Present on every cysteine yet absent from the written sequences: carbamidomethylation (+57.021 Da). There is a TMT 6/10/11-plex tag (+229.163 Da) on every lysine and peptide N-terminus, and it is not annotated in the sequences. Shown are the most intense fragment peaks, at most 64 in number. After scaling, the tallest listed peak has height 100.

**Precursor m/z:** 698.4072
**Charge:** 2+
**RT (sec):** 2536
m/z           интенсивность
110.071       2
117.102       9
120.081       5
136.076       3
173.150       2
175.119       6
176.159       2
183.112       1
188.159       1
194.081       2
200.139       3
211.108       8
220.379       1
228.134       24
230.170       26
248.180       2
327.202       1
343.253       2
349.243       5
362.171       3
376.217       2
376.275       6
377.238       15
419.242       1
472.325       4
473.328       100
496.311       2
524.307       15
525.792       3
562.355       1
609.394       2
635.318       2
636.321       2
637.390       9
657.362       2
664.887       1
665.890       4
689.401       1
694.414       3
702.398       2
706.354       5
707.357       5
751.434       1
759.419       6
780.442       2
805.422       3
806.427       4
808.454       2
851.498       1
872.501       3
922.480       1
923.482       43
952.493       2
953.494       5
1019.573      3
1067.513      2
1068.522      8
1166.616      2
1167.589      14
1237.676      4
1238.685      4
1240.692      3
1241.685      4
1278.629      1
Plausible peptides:
* FFIGGGDPK (99%)
Elemental formula: C61[13C]8H104N12[15N]2O16
Calculated monoisotopic mass: 1394.7964 Da
Error: +2.5 ppm
Share of listed intensity explained: 66%
Protein: (Fe-S)-binding protein (DQK91_17340, A0A6P1ZEM3)
Residues: 104-112
Species: Oceanidesulfovibrio marinus
Precursor neutral mass: 1394.800 Da
Cleavage: one end was not made by the enzyme
Residues the ladder does not order: none
Identified fragments: imm F = 120.08, IGG internal = 228.13, whole tag = 230.17, a1 = 349.24, y1 = 376.28, b1 = 377.24, y2 = 473.33, a2 = 496.31, b2 = 524.31, a3 = 609.39, b3 = 637.39, p-H2O^2 = 689.40, b4 = 694.41, y5 = 702.40, b5 = 751.43, y6 = 759.42, b6 = 808.45, y7 = 872.50, b7 = 923.48, y8 = 1019.57

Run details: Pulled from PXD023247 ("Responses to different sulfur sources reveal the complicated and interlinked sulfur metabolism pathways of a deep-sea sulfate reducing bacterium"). This one is from Oceanidesulfovibrio marinus. Conditions of this sample: run type: fraction series; strain: CS1; material: cells. Digestion was done with trypsin. Instrument and fragmentation method: Q Exactive Plus, HCD.